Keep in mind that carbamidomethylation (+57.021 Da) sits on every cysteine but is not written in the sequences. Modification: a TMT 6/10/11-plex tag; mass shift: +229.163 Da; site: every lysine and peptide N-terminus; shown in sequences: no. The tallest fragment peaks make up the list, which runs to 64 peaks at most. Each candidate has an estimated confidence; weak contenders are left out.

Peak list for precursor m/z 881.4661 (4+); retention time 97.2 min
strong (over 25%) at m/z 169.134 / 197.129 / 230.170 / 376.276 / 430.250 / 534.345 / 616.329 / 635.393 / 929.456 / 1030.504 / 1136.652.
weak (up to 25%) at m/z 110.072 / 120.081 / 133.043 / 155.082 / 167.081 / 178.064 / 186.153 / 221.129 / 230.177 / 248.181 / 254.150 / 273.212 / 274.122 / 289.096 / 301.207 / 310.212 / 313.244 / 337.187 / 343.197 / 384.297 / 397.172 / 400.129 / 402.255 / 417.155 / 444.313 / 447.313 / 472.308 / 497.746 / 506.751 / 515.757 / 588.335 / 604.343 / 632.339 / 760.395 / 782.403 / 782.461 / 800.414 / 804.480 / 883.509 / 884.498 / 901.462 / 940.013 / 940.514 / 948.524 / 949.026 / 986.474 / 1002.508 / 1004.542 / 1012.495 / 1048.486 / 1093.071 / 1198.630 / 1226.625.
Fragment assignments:
230.170 → intact tag
616.329 → b3
430.250 → b2
1030.504 → b7
1136.652 → y9
929.456 → b6
376.276 → y1
635.393 → y4
169.134 → internal-PV-CO
534.345 → y3
197.129 → internal-PV
447.313 → y2
1012.495 → b7-H2O
883.509 → y6
588.335 → a3
782.461 → y5
884.498 → y13²⁺
800.414 → b5
632.339 → internal-CGGK
804.480 → y12²⁺
289.096 → internal-CQ
1226.625 → b9
472.308 → internal-GGK
301.207 → b1
155.082 → internal-PG
274.122 → internal-LC
901.462 → a6
949.026 → y14²⁺ isotope
782.403 → b5-H2O
133.043 → imm. C(cam)
402.255 → a2
120.081 → imm. F
310.212 → internal-PVL
940.514 → y14-NH3²⁺ isotope
948.524 → y14²⁺
417.155 → internal-CQQ
1002.508 → a7
1198.630 → a9
273.212 → a1
254.150 → internal-PGV
940.013 → y14-NH3²⁺
Sequence: AEWPSETPVLCQQCGGKPGVTFTSAK
Estimated probability: 99%
Elemental formula: C147[13C]12H251N36[15N]3O46S2
Calculated monoisotopic mass: 3521.8255 Da
Bond coverage: 17 of 25
Protein: (E3-independent) E2 ubiquitin-conjugating enzyme (UBE2O, Q9C0C9)
Location: 900-925
Species: Homo sapiens
Observed mass: 3521.835 Da
Order taken from the database: P4-S5, P8-V9, L10-Q12, G15-K17, P18-V20

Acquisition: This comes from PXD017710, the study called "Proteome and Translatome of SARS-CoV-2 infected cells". This sample is of Homo sapiens origin. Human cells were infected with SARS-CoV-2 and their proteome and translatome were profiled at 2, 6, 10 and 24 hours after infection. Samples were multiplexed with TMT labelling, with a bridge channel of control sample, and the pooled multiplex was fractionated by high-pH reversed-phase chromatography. Peptides were produced with trypsin as the protease. Peptides were fragmented with HCD and the spectra were recorded on Q Exactive HF.